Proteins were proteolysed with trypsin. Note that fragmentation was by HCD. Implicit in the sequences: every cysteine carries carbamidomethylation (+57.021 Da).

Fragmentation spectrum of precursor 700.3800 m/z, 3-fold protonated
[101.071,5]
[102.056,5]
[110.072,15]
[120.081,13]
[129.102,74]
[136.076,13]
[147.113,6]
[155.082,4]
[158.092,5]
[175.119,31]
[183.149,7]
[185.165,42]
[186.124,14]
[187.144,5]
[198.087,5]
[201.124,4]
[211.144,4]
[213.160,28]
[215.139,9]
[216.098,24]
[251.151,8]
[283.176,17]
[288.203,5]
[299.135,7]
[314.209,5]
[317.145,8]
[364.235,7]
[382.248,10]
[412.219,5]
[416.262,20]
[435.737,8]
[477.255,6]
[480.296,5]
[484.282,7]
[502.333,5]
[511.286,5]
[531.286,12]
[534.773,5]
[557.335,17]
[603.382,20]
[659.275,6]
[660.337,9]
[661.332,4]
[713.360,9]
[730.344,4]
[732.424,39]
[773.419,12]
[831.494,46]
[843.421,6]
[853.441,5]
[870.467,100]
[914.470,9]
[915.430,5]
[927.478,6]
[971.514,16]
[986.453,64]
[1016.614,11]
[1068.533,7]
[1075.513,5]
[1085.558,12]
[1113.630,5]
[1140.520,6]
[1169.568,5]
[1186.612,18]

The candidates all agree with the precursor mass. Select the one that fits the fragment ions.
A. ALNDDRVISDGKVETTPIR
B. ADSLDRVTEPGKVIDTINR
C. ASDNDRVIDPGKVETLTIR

C, ASDNDRVIDPGKVETLTIR.

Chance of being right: 0.90
Interpreted peaks: 986.453 (b9); 831.494 (y7); 732.424 (y6); 175.119 (y1); 603.382 (y5); 557.335 (y10^2); 283.176 (internal-PGK); 186.124 (y3-18^2); 1016.614 (y9); 1140.520 (b11); 659.275 (b6); 511.286 (internal-PGKVE); 480.296 (y8^2); 102.056 (imm E); 502.333 (y4); 288.203 (y2); 158.092 (y1-17)